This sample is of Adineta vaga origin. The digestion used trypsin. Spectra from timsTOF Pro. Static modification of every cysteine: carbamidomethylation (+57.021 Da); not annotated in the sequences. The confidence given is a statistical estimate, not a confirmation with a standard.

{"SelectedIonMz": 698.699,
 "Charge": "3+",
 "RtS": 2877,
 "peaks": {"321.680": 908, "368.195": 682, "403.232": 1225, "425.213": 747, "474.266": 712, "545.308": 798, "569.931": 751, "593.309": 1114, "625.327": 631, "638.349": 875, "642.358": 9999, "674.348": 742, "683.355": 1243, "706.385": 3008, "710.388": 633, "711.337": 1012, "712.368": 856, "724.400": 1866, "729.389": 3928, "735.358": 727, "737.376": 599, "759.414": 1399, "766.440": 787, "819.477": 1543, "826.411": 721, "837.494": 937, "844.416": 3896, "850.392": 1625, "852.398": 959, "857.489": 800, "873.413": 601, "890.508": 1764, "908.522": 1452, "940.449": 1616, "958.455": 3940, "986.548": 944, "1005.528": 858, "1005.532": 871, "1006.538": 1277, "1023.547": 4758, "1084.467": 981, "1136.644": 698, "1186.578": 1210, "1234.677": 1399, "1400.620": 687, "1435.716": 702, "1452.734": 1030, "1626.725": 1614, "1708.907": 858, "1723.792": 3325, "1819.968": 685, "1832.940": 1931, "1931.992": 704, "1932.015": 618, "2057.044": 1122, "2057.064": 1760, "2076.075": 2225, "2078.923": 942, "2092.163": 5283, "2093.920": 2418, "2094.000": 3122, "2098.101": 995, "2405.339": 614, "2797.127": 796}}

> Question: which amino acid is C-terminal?
Lysine [K].

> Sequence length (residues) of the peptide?
Peptide length = 20 residues.

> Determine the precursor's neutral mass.
Mass (neutral) 2093.075 Da, computed as (m/z − 1.00728) × 3.

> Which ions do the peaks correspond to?
y7++ at 321.680, b3-H2O at 368.195, y4 at 403.232, int. PAANA at 425.213, y5 at 474.266, y6 at 545.308, b5-H2O at 593.309, y7-NH3 at 625.327, int. PQILAD at 638.349, y7 at 642.358, b12-H2O++ at 674.348, b12++ at 683.355, b6-H2O at 706.385, y8-NH3 at 712.368, b6 at 724.400, y8 at 729.389, b7-H2O at 819.477, y9-H2O at 826.411, b7 at 837.494, y9 at 844.416, b8-H2O at 890.508, b8 at 908.522, y10-H2O at 940.449, y10 at 958.455, b9-H2O at 1005.532, b9-NH3 at 1006.538, b9 at 1023.547, b10 at 1136.644, y12 at 1186.578, b13-NH3 at 1435.716, b13 at 1452.734, y17 at 1708.907, y18-NH3 at 1819.968

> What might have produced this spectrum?
EQKPQILADLNDSPAANAAK, almost certain

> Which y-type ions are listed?
y4, y5, y6, y7, y8, y9, y10, y12 and y17.

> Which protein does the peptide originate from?
Ig-like domain-containing protein (EDS130_LOCUS40038, A0A815Q749, Adineta ricciae), residues 11626 to 11645; it is shared, with other genes numbering 1.

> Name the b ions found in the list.
b6, b7, b8, b9, b10, b12 and b13.

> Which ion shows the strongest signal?
mz=642.358; ion=y7; description=the last 7 residues (PAANAAK), charge 1+